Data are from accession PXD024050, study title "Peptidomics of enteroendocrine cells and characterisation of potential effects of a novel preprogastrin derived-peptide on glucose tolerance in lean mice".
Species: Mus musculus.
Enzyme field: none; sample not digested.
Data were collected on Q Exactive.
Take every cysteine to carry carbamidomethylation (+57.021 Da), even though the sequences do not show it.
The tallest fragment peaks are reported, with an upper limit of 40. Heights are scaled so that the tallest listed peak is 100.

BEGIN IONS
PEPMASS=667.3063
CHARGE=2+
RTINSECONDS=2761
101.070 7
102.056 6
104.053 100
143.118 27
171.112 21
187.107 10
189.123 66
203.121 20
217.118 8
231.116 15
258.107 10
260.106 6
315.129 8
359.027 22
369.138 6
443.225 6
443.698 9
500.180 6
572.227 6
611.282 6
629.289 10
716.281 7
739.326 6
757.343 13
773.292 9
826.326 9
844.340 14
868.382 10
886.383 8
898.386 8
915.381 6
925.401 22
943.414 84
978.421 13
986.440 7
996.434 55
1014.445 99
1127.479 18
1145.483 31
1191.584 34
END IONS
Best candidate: AVGGSAGEQEGAMVA 0.99
Mods: none
Elemental formula: C53H88N16O22S
Monoisotopic mass: 1332.5980 Da
Error: +0.1 ppm
Matched intensity: 79%
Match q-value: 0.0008
Protein: Heterogeneous nuclear ribonucleoprotein D0 (Hnrnpd, Q60668)
Order not fixed by the main ion series: A1-V2, G3-A6, G7-E8, V14-A15
Matched peaks:
* 104.053 = imm M
* 1014.445 = b12
* 943.414 = b11
* 189.123 = y2
* 996.434 = b12-H2O
* 1145.483 = b13
* 143.118 = a2
* 925.401 = b11-H2O
* 171.112 = b2
* 203.121 = internal MV-CO
* 1127.479 = b13-H2O
* 231.116 = internal MV
* 757.343 = b9
* 629.289 = b8
* 258.107 = internal EQ
* 868.382 = b10-H2O
* 886.383 = b10
* 315.129 = internal GEQ
* 101.070 = imm Q
* 739.326 = b9-H2O
* 611.282 = b8-H2O
* 443.225 = b6
* 102.056 = imm E
* 260.106 = internal GAM